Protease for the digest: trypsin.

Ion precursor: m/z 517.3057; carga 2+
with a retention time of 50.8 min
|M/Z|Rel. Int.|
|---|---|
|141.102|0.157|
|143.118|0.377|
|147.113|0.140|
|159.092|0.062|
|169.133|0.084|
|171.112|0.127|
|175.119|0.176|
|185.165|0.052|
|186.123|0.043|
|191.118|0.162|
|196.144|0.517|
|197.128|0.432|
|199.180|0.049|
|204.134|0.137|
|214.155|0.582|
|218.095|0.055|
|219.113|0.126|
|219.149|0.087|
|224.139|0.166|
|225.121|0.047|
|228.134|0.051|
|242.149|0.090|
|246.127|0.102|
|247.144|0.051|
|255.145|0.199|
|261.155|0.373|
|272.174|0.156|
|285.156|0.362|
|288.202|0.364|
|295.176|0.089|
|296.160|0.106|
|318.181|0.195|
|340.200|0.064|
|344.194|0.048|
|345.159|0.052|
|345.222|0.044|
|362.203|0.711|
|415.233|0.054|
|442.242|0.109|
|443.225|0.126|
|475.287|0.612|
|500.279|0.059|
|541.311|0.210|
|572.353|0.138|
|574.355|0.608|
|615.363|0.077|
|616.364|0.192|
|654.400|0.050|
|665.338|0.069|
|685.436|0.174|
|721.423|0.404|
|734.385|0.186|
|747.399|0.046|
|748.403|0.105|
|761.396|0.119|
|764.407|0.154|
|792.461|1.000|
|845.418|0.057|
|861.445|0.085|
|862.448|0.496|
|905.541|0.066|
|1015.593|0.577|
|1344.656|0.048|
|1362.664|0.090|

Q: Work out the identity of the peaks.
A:
147.11 → y1
204.13 → y2
261.16 → y3
362.20 → y4
475.29 → y5
574.36 → y6
721.42 → y7
792.46 → y8
905.54 → y9
242.15 → b2
186.12 → y2-18
344.19 → y4-18
224.14 → b2-18
225.12 → b2-17
295.18 → b3-18
296.16 → b3-17
442.24 → b4-18
443.23 → b4-17
541.31 → b5-18
654.40 → b6-18
214.16 → a2
191.12 → internal AF-28
219.11 → internal AF
219.15 → internal FV-28
247.14 → internal FV
318.18 → internal AFV

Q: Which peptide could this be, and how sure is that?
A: QIAFVITGGK (0.99)

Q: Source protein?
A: Collagen alpha-3(VI) chain (COL6A3, P12111), residues 1745 to 1754.

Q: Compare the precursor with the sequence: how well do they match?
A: m/z calculated: 517.3057. Resulting error: +0.1 ppm.

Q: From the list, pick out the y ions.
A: y1, y2, y3, y4, y5, y6, y7, y8 and y9.